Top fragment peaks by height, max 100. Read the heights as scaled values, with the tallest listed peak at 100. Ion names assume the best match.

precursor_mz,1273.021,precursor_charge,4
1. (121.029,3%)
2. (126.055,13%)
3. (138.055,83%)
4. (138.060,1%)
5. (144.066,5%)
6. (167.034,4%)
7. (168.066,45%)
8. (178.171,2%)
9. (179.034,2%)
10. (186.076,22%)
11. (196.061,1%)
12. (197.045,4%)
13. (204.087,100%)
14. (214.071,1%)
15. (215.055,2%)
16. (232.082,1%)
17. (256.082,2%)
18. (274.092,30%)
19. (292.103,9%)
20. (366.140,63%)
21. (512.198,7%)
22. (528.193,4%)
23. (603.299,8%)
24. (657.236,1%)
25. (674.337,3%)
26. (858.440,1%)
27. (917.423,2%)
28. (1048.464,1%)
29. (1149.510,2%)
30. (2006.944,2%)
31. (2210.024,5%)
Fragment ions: {"HexNAc oxonium": 204.087, "HexNAc fragment oxonium": 138.055, "HexHexNAc oxonium": 366.140, "HexNAc-2H2O oxonium": 168.066, "NeuAc-H2O oxonium": 274.092, "HexNAc-H2O oxonium": 186.076, "NeuAc oxonium": 292.103, "y5": 603.299, "HexHexNAcFuc oxonium": 512.198, "HexNAc fragment oxonium": 144.066, "Y1": 2210.024, "Hex2HexNAc oxonium": 528.193, "y6": 674.337, "Y0": 2006.944, "y8": 917.423, "y10": 1149.510, "HexHexNAcNeuAc oxonium": 657.236, "y9": 1048.464, "b8": 858.440}
Peptide: AVISMLN(+3081.09)ETMNEAPEETK as its M+1 isotope (90%)
Mods: an N-glycan of composition HexNAc6Hex7Fuc1NeuAc2 on N7
Elemental formula: C201H331N29O117S2
Explained intensity: 92%
Cleavages seen: 5 of 17
Protein match: Excitatory amino acid transporter 2 (Slc1a2, P43006)
Neutral mass: 5088.055 Da (M+1 peak)
Order taken from the database: A1-E8, N11-E12, P14-K18

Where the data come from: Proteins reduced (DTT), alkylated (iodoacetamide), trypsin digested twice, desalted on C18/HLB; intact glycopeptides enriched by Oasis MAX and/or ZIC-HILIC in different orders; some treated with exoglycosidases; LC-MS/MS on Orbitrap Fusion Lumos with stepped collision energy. Experimental condition: organism: Mus musculus; material: brain; treatment: untreated; extract: C18 desalting, MAX then HILIC glycopeptide enrichment. Enzyme used for proteolysis: trypsin. Peptides were fragmented with HCD and the spectra were recorded on Orbitrap Fusion Lumos.